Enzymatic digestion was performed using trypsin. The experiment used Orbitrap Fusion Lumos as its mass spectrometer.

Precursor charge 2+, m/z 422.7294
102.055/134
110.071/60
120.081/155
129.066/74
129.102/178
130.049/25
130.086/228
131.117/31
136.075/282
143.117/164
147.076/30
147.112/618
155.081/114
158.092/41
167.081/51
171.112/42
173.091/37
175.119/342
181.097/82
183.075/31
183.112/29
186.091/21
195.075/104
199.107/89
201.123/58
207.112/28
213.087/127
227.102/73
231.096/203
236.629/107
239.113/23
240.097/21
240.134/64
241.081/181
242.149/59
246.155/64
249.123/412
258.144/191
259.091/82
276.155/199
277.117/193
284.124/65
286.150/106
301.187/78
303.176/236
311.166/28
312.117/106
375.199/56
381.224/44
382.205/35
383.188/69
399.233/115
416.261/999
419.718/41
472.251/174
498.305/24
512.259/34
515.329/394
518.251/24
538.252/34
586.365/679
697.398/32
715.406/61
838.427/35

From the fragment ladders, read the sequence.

At charge 2+, a precursor m/z of 422.7294 gives a neutral mass of 843.444 Da.

y series | from C-terminus | start H2O + H+ (19.018):
y1 175.119: +156.101 = R
y2 303.176: +128.057 = Q
y3 416.261: +113.085 = L/I
y4 515.329: +99.068 = V
y5 586.365: +71.036 = A
y6 715.406: +129.041 = E
Step from the final y ion to the whole peptide (MH+): 129.05 = E

The assignment is EEAVLQR, and calculation gives its mass as 843.445 Da. These steps cannot tell L from I.

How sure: 0.99
What each peak is:
mz,ion
102.055,a1
143.117,internal-AV-CO
158.092,y1-NH3
171.112,internal-AV
175.119,y1
231.096,a2
241.081,b2-H2O
242.149,internal-LQ
259.091,b2
286.150,y2-NH3
303.176,y2
312.117,b3-H2O
399.233,y3-NH3
416.261,y3
498.305,y4-NH3
515.329,y4
586.365,y5
697.398,y6-H2O
715.406,y6